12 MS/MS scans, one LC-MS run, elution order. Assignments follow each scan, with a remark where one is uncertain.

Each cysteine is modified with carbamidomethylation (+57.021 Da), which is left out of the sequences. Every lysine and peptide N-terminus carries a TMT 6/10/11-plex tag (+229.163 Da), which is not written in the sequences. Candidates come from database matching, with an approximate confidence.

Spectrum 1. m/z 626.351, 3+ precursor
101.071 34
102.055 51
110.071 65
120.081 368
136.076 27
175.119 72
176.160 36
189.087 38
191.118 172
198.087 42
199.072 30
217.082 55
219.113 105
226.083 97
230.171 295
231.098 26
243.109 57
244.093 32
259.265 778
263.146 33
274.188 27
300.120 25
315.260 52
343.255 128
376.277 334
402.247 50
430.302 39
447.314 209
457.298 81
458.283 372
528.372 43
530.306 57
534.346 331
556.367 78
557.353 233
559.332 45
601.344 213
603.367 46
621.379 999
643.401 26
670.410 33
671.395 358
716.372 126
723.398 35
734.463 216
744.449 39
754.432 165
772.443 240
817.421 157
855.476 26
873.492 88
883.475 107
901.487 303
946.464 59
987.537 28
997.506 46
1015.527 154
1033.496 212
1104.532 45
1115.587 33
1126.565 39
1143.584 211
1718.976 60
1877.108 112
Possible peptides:
1) IN(deam)VNTENQISSAK 80%
2) INVN(deam)TENQISSAK 20%
Same sequence; the site is what is uncertain.
Precursor neutral mass: 1876.031 Da
Fragment assignments for the leading candidate: 101.071: Q immonium; 102.055: E immonium; 226.083: int EN-H2O; 230.171: tag ion; 231.098: int TE; 243.109: int NQ; 244.093: int EN; 315.260: a1; 343.255: b1; 376.277: y1; 447.314: y2; 458.283: b2; 534.346: y3; 557.353: b3; 603.367: y4-H2O; 621.379: y4; 643.401: a4; 671.395: b4; 734.463: y5; 744.449: a5; 754.432: b5-H2O; 772.443: b5; 873.492: a6; 883.475: b6-H2O; 901.487: b6; 987.537: a7; 1015.527: b7; 1115.587: a8; 1126.565: b8-NH3; 1143.584: b8

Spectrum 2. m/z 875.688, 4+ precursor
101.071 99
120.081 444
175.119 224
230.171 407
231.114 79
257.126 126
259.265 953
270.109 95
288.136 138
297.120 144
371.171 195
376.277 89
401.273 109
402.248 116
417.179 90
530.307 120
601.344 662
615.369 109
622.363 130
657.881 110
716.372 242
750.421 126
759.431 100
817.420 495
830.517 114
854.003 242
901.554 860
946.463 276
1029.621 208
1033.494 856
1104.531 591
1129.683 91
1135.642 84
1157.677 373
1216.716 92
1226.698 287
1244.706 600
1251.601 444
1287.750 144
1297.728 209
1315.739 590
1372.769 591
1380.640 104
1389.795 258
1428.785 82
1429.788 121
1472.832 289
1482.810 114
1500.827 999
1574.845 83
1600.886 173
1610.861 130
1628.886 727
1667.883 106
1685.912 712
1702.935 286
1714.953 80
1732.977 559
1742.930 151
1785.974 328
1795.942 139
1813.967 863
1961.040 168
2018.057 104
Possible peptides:
1) KQ(deam)NQQSAAGQQGQFGTEFASETDAQQVR selected as M+1 85%
2) anything else 15%
Mods: deamidation on Q2; Precursor neutral mass: 3498.723 Da (M+1 peak); Stretches of unproven order: K1-N3, Q4-A7, Q26-V27
Fragment assignments: 101.071: Q immonium; 120.081: F immonium; 175.119: y1; 230.171: tag ion; 257.126: int QQ; 371.171: int NQQ; 402.248: y3; 530.307: y4; 601.344: y5; 716.372: y6; 817.420: y7; 830.517: b3; 946.463: y8; 1033.494: y9; 1104.531: y10; 1216.716: a7; 1226.698: b7-H2O; 1244.706: b7; 1251.601: y11; 1287.750: a8; 1297.728: b8-H2O; 1315.739: b8; 1372.769: b9; 1380.640: y12; 1472.832: a10; 1482.810: b10-H2O; 1500.827: b10; 1600.886: a11; 1610.861: b11-H2O; 1628.886: b11; 1667.883: b12-H2O; 1685.912: b12; 1785.974: a13; 1795.942: b13-H2O; 1813.967: b13; 1961.040: b14; 2018.057: b15

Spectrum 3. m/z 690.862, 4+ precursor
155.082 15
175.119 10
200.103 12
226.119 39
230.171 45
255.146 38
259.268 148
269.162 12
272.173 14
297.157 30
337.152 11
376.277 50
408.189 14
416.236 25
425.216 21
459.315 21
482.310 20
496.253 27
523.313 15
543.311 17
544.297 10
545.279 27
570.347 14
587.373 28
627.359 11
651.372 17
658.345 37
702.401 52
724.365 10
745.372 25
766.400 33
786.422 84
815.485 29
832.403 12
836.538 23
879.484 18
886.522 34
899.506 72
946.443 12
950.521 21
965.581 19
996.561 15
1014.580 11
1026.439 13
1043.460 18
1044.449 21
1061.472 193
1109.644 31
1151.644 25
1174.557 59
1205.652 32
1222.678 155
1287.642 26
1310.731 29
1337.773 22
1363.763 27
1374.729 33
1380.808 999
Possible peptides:
1) AN(deam)QNSSNDLLVPGAAQAIDQM(ox)K 85%
2) ANQN(deam)SSNDLLVPGAAQAIDQM(ox)K 10%
Same sequence; the site is what is uncertain.
Mods: deamidation on N2 and oxidation on M21; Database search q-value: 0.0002; Precursor neutral mass: 2759.419 Da; Stretches of unproven order: A1-N2, N4-S5, P12-Q16
Fragment assignments for the leading candidate: 200.103: int GAA; 226.119: int PGA; 230.171: tag ion; 297.157: int PGAA; 376.277: y1; 416.236: b2; 425.216: int PGAAQ; 459.315: y2-CH4SO; 496.253: int PGAAQA; 523.313: y2; 544.297: b3; 587.373: y3-CH4SO; 651.372: y3; 702.401: y4-CH4SO; 745.372: b5; 766.400: y4; 815.485: y5-CH4SO; 832.403: b6; 879.484: y5; 886.522: y6-CH4SO; 946.443: b7; 950.521: y6; 1014.580: y7-CH4SO; 1043.460: b8-H2O; 1044.449: b8-NH3; 1061.472: b8; 1174.557: b9; 1287.642: b10; 1310.731: y11-CH4SO; 1374.729: y11

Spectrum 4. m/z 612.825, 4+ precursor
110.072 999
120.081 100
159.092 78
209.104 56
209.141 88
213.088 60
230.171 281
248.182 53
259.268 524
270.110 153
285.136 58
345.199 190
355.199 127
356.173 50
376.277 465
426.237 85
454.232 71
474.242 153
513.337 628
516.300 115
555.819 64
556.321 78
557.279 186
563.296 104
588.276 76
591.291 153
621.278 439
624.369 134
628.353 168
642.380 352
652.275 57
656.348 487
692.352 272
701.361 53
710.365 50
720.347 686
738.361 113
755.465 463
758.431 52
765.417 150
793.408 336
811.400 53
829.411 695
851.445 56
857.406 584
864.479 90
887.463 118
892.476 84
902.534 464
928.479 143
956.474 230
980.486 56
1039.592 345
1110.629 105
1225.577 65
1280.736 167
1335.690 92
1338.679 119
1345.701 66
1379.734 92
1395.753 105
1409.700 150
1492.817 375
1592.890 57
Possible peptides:
1) N(deam)EM(ox)VHVPDGIAHFLEHK 99%
Mods: deamidation on N1 and oxidation on M3; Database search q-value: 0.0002; Precursor neutral mass: 2447.271 Da; Stretches of unproven order: none
Fragment assignments: 110.072: H immonium; 120.081: F immonium; 209.104: int AH; 213.088: int PD; 230.171: tag ion; 270.110: int PDG; 285.136: int HF; 345.199: b1; 356.173: int AHF; 376.277: y1; 454.232: int PDGIA; 474.242: b2; 513.337: y2; 555.819: y7^2; 556.321: y7^2 iso1; 557.279: b3-CH4SO; 591.291: int PDGIAH; 621.278: b3; 624.369: y3-H2O; 642.380: y3; 656.348: b4-CH4SO; 692.352: a4; 720.347: b4; 755.465: y4; 793.408: b5-CH4SO; 829.411: a5; 857.406: b5; 892.476: b6-CH4SO; 902.534: y5; 928.479: a6; 956.474: b6; 1039.592: y6; 1110.629: y7; 1225.577: b9; 1280.736: y9; 1345.701: b11-CH4SO; 1395.753: y10; 1409.700: b11; 1492.817: y11

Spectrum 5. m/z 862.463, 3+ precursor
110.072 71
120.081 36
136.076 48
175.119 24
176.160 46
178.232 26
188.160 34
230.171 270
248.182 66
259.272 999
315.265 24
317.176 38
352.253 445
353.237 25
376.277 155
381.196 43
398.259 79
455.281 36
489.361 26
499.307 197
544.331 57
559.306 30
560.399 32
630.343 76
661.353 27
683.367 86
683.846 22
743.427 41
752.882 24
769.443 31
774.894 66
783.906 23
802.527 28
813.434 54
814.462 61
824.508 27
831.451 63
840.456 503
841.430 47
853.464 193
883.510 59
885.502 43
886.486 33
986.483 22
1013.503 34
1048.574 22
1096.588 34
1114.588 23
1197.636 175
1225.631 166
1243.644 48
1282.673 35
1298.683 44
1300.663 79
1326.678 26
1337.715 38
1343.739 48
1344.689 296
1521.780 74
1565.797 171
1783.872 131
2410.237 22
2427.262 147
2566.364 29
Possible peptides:
1) GGNTAIAAYVTPETADIEALK with a sodium ion in place of a proton (+21.982 Da) (unlocalised) 40%
2) anything else 60%
Precursor neutral mass: 2584.367 Da
Fragment assignments: 136.076: Y immonium; 230.171: tag ion; 376.277: y1; 489.361: y2; 559.306: b4; 560.399: y3; 630.343: b5; 743.427: b6; 802.527: y5; 814.462: b7; 885.502: b8; 1048.574: b9; 1337.715: y10; 1783.872: b16

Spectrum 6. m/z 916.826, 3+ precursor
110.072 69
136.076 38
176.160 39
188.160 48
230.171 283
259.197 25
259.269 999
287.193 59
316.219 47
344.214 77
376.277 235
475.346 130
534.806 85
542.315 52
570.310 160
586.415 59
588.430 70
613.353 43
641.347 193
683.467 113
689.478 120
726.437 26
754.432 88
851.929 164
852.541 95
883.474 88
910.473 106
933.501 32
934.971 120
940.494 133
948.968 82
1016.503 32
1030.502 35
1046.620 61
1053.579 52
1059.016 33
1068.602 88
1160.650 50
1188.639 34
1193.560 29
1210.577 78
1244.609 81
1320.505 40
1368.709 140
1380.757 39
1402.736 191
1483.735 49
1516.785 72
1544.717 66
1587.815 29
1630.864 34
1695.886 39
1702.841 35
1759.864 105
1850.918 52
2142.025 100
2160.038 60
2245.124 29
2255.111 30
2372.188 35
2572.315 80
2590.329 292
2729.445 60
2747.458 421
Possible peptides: unidentified
Precursor neutral mass: 2747.456 Da

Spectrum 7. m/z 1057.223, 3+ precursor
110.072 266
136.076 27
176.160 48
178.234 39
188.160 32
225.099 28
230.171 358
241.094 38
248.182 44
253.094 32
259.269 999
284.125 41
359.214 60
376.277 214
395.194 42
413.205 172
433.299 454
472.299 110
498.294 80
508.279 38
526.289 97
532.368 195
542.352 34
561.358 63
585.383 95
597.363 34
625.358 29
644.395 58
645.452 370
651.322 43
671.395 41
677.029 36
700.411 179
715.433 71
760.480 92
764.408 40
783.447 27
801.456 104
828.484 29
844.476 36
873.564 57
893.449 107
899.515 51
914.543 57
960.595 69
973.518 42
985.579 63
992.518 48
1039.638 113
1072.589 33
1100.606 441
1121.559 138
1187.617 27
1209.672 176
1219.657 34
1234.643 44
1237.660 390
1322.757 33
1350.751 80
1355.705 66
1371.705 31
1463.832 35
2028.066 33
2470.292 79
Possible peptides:
1) ELLN(deam)TLADHLLANTPADVEEAM(ox)GQK selected as M+1 85%
2) anything else 15%
Mods: deamidation on N4 and oxidation on M22; Precursor neutral mass: 3168.647 Da (M+1 peak); Stretches of unproven order: A12-M22, G23-Q24
Fragment assignments: 110.072: H immonium; 230.171: tag ion; 284.125: int PAD; 359.214: b1; 376.277: y1; 472.299: b2; 561.358: y3; 585.383: b3; 644.395: y4-CH4SO; 700.411: b4; 715.433: y5-CH4SO; 783.447: b5-H2O; 801.456: b5; 844.476: y6-CH4SO; 914.543: b6; 973.518: y7-CH4SO; 985.579: b7; 1072.589: y8-CH4SO; 1100.606: b8; 1187.617: y9-CH4SO; 1209.672: a9; 1219.657: b9-H2O; 1237.660: b9; 1322.757: a10; 1350.751: b10; 1355.705: y11-CH4SO; 1463.832: b11

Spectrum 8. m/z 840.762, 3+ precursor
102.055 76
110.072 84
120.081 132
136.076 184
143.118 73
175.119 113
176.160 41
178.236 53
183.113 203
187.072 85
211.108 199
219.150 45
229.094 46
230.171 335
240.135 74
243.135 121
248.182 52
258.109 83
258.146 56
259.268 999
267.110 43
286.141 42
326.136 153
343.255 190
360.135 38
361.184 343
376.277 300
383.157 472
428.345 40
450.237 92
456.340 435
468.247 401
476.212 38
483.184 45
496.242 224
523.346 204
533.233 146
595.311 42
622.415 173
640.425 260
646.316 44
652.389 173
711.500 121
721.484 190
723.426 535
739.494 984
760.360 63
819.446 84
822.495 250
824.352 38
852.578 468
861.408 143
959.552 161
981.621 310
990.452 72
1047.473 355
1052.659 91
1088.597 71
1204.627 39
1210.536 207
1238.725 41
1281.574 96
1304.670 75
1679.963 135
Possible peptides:
1) LIPSVLEAGEAYGETNIGN(deam)GER selected as M+1 90%
Mods: deamidation on N19; Precursor neutral mass: 2519.264 Da (M+1 peak); Stretches of unproven order: P3-S4, G9-E10, G20-E21
Fragment assignments: 102.055: E immonium; 136.076: Y immonium; 175.119: y1; 187.072: int GE; 230.171: tag ion; 243.135: int LE; 258.109: int EAG; 286.141: int IGN(deam); 343.255: b1; 361.184: y3; 428.345: a2; 456.340: b2; 476.212: y4; 533.233: y5; 622.415: b4-H2O; 640.425: b4; 646.316: y6; 711.500: a5; 721.484: b5-H2O; 739.494: b5; 760.360: y7; 852.578: b6; 861.408: y8; 981.621: b7; 990.452: y9; 1047.473: y10; 1052.659: b8; 1210.536: y11; 1238.725: b10; 1281.574: y12

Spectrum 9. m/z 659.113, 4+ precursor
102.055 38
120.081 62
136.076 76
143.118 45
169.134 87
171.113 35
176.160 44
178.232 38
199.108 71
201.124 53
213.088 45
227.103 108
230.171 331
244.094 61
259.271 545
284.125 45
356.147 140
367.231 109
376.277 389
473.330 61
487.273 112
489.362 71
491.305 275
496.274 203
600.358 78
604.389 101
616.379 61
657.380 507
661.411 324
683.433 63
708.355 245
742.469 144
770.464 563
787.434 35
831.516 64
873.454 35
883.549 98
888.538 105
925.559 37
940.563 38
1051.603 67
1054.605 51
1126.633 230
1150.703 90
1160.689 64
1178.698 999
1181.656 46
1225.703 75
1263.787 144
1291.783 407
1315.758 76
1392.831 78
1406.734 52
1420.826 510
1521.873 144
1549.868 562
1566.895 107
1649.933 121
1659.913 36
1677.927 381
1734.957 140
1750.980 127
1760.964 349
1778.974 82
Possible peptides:
1) AGELGLLGADVPEEYGGLGLDK selected as M+2 99%
Mods: only the fixed ones; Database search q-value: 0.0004; Precursor neutral mass: 2632.423 Da (M+2 peak); Stretches of unproven order: A1-E3, A9-D10, P12-E14, G17-L18
Fragment assignments: 102.055: E immonium; 136.076: Y immonium; 230.171: tag ion; 244.094: int GAD; 356.147: int PEE; 376.277: y1; 487.273: b3; 491.305: y2; 600.358: b4; 604.389: y3; 657.380: b5; 661.411: y4; 742.469: a6; 770.464: b6; 831.516: y6; 883.549: b7; 888.538: y7; 940.563: b8; 1051.603: y8; 1126.633: b10; 1225.703: b11; 1406.734: y11

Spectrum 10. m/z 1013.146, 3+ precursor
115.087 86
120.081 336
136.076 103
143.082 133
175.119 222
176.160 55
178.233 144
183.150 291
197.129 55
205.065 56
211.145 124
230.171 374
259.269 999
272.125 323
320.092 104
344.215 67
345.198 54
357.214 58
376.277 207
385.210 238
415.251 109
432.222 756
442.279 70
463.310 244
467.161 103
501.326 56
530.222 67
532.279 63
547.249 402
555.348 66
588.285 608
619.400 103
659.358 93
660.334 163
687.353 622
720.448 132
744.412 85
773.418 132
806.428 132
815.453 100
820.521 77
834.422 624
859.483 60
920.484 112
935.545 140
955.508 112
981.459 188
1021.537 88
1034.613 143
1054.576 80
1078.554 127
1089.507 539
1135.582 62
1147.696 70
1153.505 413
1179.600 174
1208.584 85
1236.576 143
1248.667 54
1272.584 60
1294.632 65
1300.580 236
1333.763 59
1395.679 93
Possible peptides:
1) DQDVFM(ox)GDFPIMTDTGTFIIN(deam)GAER selected as M+1 90%
Mods: oxidation on M6 and deamidation on N21; Precursor neutral mass: 3036.416 Da (M+1 peak); Stretches of unproven order: Q2-D3, G7-D8, P10-M12, G22-E24
Fragment assignments: 120.081: F immonium; 175.119: y1; 183.150: int PI-CO; 205.065: int M(ox)G; 211.145: int PI; 230.171: tag ion; 320.092: int M(ox)GD; 345.198: b1; 432.222: y4; 467.161: int FM(ox)GD; 530.222: y5-NH3; 547.249: y5; 588.285: b3; 659.358: a4; 660.334: y6; 687.353: b4; 773.418: y7; 806.428: a5; 834.422: b5; 920.484: y8; 981.459: b6; 1021.537: y9; 1078.554: y10; 1089.507: b8-CH4SO; 1153.505: b8; 1179.600: y11; 1236.576: b9-CH4SO; 1272.584: a9; 1294.632: y12; 1300.580: b9; 1395.679: y13

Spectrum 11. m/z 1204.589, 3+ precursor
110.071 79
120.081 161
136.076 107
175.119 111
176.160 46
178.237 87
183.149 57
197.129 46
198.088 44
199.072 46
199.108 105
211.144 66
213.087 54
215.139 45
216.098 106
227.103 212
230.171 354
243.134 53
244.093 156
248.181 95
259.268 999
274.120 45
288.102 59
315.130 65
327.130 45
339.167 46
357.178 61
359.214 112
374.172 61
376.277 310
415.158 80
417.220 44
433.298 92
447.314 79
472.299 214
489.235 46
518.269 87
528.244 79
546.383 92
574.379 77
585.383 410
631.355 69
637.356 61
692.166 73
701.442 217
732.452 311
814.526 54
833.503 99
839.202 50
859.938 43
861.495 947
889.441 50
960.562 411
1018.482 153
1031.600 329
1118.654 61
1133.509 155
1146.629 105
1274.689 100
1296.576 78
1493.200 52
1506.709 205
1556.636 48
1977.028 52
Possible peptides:
1) ELLFEVAN(deam)QLEN(deam)TPEFPLYDEEELTQNR 55%
2) ELLFEVAN(deam)QLENTPEFPLYDEEELTQNR selected as M+1 40%
The 1 Da shift has two readings: isotope or deamidation.
Precursor neutral mass: 3610.745 Da
Fragment assignments for the leading candidate: 120.081: F immonium; 136.076: Y immonium; 175.119: y1; 183.149: int PL-CO; 197.129: int LT-H2O; 199.108: int TP; 211.144: int PL; 215.139: int LT; 216.098: int N(deam)Q-CO; 227.103: int PE; 230.171: tag ion; 243.134: int LE; 244.093: int N(deam)Q; 315.130: int AN(deam)Q; 357.178: int N(deam)QL; 359.214: b1; 374.172: int PEF; 417.220: y3; 472.299: b2; 489.235: int PLYD; 518.269: y4; 585.383: b3; 631.355: y5; 732.452: b4; 833.503: a5; 861.495: b5; 889.441: y7; 960.562: b6; 1018.482: y8; 1031.600: b7; 1133.509: y9; 1146.629: b8; 1274.689: b9; 1296.576: y10; 1506.709: y12

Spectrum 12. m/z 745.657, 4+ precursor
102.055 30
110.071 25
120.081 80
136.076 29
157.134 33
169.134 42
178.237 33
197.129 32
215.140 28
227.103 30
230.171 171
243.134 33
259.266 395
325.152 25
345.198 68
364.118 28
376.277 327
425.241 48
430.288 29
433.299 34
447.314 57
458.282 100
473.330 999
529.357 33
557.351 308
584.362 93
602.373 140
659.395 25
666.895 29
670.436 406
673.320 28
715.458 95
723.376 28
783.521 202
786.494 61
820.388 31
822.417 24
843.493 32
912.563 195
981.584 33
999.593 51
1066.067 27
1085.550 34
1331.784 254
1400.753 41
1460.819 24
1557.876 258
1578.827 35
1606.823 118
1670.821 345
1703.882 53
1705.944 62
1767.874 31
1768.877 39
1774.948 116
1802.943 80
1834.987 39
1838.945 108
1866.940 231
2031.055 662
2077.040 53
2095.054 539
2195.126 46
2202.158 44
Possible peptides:
1) DLVILESM(ox)EFPEPVIDVAIEPK and a sodium ion in place of a proton (+21.982 Da), position not fixed by the fragments 90%
Precursor neutral mass: 2978.599 Da
Fragment assignments: 102.055: E immonium; 120.081: F immonium; 169.134: int PV-CO; 197.129: int PV; 215.140: int LE-CO; 227.103: int EP; 230.171: tag ion; 243.134: int LE; 345.198: b1; 364.118: int ESM(ox); 376.277: y1; 425.241: int PVID; 430.288: a2; 458.282: b2; 473.330: y2; 529.357: a3; 557.351: b3; 584.362: y3-H2O; 602.373: y3; 670.436: b4; 673.320: int PE(na)PVID; 715.458: y4; 783.521: b5; 786.494: y5; 912.563: b6; 981.584: b7-H2O; 999.593: b7; 1460.819: y11; 1557.876: y12; 1606.823: b12-CH4SO; 1670.821: b12; 1703.882: b13-CH4SO; 1767.874: b13; 1768.877: b13 iso1; 1802.943: b14-CH4SO; 1838.945: a14; 1866.940: b14; 2031.055: b16-CH4SO; 2077.040: b16-H2O; 2095.054: b16

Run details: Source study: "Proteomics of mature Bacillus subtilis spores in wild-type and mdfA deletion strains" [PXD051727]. Source organism: Bacillus subtilis PY79. Conditions of this sample: strain: PY79; material: mature spores; extract: high pH reversed-phase peptide fraction; fraction: 3. Enzyme used for proteolysis: trypsin. Mass spectrometer: Orbitrap Fusion.